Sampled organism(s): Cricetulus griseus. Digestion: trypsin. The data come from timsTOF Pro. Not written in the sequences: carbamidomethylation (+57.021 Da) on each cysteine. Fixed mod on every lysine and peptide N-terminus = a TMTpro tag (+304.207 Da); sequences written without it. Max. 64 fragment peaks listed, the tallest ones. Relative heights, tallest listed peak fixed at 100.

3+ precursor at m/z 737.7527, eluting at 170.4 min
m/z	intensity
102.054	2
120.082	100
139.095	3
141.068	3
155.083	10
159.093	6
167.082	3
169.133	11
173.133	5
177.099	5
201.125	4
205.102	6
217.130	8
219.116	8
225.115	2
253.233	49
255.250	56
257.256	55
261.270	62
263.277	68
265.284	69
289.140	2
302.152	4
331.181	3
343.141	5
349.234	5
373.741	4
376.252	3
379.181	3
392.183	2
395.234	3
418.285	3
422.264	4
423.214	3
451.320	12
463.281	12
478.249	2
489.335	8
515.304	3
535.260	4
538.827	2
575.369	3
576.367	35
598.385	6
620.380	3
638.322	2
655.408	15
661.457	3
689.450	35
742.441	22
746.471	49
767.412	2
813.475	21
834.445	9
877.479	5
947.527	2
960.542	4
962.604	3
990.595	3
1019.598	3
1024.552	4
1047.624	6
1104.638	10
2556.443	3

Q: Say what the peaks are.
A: y1 = 451.320; y2 = 598.385; y3 = 655.408; y4 = 742.441; y5 = 813.475; y6 = 960.542; b1 = 376.252; b2 = 463.281; b3 = 576.367; b4 = 689.450; b5 = 746.471; b7 = 990.595; b8 = 1047.624; b9 = 1104.638; a4 = 661.457; a7 = 962.604; int(GPF) = 302.152; Imm-F = 120.082

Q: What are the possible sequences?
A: {"ASLIGPFGGFFASGFK": "very high, 99%"}

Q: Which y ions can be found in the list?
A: y1, y2, y3, y4, y5 and y6.

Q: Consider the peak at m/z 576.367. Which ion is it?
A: m/z 576.367 represents b3, namely the first 3 residues (ASL), charge 1+.